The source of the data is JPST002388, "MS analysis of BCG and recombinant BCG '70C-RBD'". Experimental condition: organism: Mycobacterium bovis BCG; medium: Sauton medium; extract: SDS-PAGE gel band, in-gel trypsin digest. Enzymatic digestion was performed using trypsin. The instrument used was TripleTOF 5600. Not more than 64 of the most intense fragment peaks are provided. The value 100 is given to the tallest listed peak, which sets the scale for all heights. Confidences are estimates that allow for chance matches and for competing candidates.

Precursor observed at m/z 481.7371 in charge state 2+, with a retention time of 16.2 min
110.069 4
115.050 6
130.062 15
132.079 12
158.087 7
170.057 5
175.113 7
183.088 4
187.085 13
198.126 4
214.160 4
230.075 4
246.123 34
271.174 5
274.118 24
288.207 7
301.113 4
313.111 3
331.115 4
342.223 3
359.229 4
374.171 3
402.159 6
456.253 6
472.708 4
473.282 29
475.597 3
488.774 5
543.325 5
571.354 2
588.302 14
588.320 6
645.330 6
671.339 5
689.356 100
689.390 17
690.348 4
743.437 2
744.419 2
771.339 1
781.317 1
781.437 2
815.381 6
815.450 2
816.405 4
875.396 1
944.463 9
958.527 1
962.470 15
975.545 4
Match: SWTDNAIR (98%)
Mods: none | Formula: C41H63N13O14 | Theoretical neutral mass: 961.4617 Da | Precursor error: -2.2 ppm | Explained intensity: 52% | Cleavages seen: 2 of 7 | Precursor neutral mass: 961.460 Da
Explained peaks: 473.282 y4 | 689.356 y6 | 274.118 b2 | 271.174 y2-17 | 456.253 y4-17 | 246.123 a2 | 962.470 precursor | 230.075 int DN | 301.113 int DNA | 402.159 int TDNA